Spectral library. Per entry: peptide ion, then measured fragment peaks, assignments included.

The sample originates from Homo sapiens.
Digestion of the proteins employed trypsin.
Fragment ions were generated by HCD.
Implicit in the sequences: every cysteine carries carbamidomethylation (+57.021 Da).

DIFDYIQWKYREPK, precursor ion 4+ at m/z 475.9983
120.081 72 imm(F)
120.090 3
129.103 7 y1-H2O
130.066 3
136.068 2
136.076 22 imm(Y)
141.103 6
147.114 3 y1
156.103 7
183.113 3
201.107 5
201.124 100 a2
217.098 15
229.118 12 b2
235.107 11 int(FD-CO)
242.150 3 int(IQ)
244.166 20 y2
249.160 5
251.103 17 int(DY-CO)
263.104 14 int(FD)
279.099 4 int(DY)
392.406 3
426.166 4 int(FDY)
503.260 4
504.782 4
558.292 6 y12+++
558.805 6 y8-H2O++
558.955 7
559.297 20 y8-NH3++
567.807 21 y8++
624.349 13 y9++
624.851 20 y9++ iso1
641.826 5
692.376 7 y5
705.884 36 y10++
763.395 49 y11++
819.769 3
820.469 13 y6
841.917 4
1006.550 5 y7
1134.588 4
1231.084 5
1379.254 4
1905.293 5
ID confidence: 99%

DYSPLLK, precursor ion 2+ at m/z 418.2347
119.050 2
120.082 4
129.103 16 y1-H2O
130.087 9 y1-NH3
135.069 2
136.077 33 imm(Y)
146.061 5
147.114 12 y1
157.098 2 int(SP-CO)
157.135 4
169.135 2
175.120 4
180.103 14
183.150 6 int(PL-CO)
185.093 3 int(SP)
186.125 2
187.109 3
188.072 9
191.083 7
197.130 3
199.182 2
201.125 2
204.136 6
206.083 7
211.145 11 int(PL)
229.119 2
233.093 12
233.166 4
234.077 3
234.146 4
235.145 2
242.188 6 y2-H2O
251.104 100 a2
260.198 22 y2
261.089 7 b2-H2O
261.129 2
279.099 7 b2
280.167 15 int(SPL-H2O)
298.178 21 int(SPL)
299.141 2
302.115 3
317.220 3
320.127 2
324.230 5 int(PLL)
331.094 2
347.231 4
373.283 6 y3
383.268 6
393.253 3
411.263 8 int(SPLL)
461.250 2
470.337 19 y4
476.275 2
480.285 2
521.349 2
539.359 10 y5-H2O
551.321 2
557.370 37 y5
573.294 2
574.336 3
575.344 9
650.352 2
658.380 4
722.380 3
ID confidence: 99%

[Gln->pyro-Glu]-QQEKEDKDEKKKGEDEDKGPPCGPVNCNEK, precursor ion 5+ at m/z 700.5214
127.087 18 int(GP-CO)
129.066 10
129.103 55 y1-H2O
130.087 10 y1-NH3
133.043 15 imm(C(cam))
147.113 21 y1
155.082 21 int(GP)
169.134 16
240.099 23 b2
240.135 12
258.145 11 y2-H2O
290.082 11
328.096 18
373.172 12 y3-NH3
390.199 13 y3
419.106 27
430.701 49 y7++
459.211 12 y8++
492.718 12 b8++
550.231 28 y4
582.027 20
582.279 17
600.287 12 b15+++
606.291 10
606.542 12
610.797 9
617.303 9
621.284 10 b10++
622.288 10
625.302 13
626.279 13 b5
636.281 23 y11++
647.243 12 y5-NH3
648.319 10
660.553 10
664.273 100 y5
697.318 17
697.519 13
735.355 19
737.344 10
741.307 35 b6
743.354 12 b19+++
749.384 9 b12++
763.342 40 y6
775.701 14 b20+++
776.036 24 b20+++ iso1
836.402 12
850.400 11
853.365 10
860.394 47 y7
874.731 14
880.402 39 b23+++
893.424 25
899.932 9 b15++
917.415 57 y8
924.404 11
945.777 10 b25+++
964.459 26
984.428 14 b8
1021.963 15 b17++
1077.445 10 y9
1111.493 10
1174.491 10 y10
1175.515 9
ID confidence: 99%